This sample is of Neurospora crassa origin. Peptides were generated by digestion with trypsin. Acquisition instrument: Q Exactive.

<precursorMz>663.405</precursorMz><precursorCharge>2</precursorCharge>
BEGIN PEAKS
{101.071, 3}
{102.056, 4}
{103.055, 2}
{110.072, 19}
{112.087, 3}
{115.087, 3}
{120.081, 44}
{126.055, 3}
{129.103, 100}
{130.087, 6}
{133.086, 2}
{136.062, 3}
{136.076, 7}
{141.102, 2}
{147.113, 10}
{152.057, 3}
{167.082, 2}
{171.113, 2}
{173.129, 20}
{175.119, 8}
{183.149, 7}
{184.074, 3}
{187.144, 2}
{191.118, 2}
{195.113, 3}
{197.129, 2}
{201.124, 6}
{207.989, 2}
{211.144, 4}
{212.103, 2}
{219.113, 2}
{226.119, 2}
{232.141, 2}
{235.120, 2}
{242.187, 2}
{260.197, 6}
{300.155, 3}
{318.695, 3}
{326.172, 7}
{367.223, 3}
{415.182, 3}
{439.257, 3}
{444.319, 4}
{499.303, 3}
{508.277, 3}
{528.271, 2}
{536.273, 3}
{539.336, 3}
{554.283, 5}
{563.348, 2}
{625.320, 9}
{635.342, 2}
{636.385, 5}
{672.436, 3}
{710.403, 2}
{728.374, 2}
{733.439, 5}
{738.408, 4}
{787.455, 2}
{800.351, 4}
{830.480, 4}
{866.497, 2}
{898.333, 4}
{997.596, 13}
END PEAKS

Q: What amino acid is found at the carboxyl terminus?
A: Lysine, K.

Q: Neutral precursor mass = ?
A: 1324.795 Da. Working: subtract the proton mass 1.00728 from the m/z, then multiply by 2.

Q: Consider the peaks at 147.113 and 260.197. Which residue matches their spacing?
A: The peaks are 113.084 apart, matching leucine or isoleucine (L/I) with residue mass 113.084.

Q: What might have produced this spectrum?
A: SIKPLDLDAILK
Match confidence: 98%

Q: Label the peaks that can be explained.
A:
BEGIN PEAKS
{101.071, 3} ?
{102.056, 4} ?
{103.055, 2} ?
{110.072, 19} ?
{112.087, 3} ?
{115.087, 3} ?
{120.081, 44} ?
{126.055, 3} ?
{129.103, 100} y_1-18
{130.087, 6} y_1-17
{133.086, 2} ?
{136.062, 3} ?
{136.076, 7} ?
{141.102, 2} ?
{147.113, 10} y_1
{152.057, 3} ?
{167.082, 2} ?
{171.113, 2} ?
{173.129, 20} a_2
{175.119, 8} ?
{183.149, 7} ?
{184.074, 3} ?
{187.144, 2} ?
{191.118, 2} ?
{195.113, 3} ?
{197.129, 2} ?
{201.124, 6} b_2
{207.989, 2} ?
{211.144, 4} ?
{212.103, 2} ?
{219.113, 2} ?
{226.119, 2} ?
{232.141, 2} ?
{235.120, 2} ?
{242.187, 2} y_2-18
{260.197, 6} y_2
{300.155, 3} ?
{318.695, 3} ?
{326.172, 7} ?
{367.223, 3} ?
{415.182, 3} ?
{439.257, 3} ?
{444.319, 4} y_4
{499.303, 3} y_9(2+)
{508.277, 3} ?
{528.271, 2} ?
{536.273, 3} ?
{539.336, 3} ?
{554.283, 5} ?
{563.348, 2} y_10(2+)
{625.320, 9} ?
{635.342, 2} ?
{636.385, 5} ?
{672.436, 3} y_6
{710.403, 2} ?
{728.374, 2} ?
{733.439, 5} ?
{738.408, 4} ?
{787.455, 2} y_7
{800.351, 4} ?
{830.480, 4} ?
{866.497, 2} ?
{898.333, 4} ?
{997.596, 13} y_9
END PEAKS

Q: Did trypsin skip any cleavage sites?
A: Zero.

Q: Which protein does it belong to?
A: Pyruvate dehydrogenase E1 component subunit beta (ace-3, Q1K937), residues 290 to 301.

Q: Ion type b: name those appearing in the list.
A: b2.

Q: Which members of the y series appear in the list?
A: y1, y2, y4, y6, y7, y9 and y10.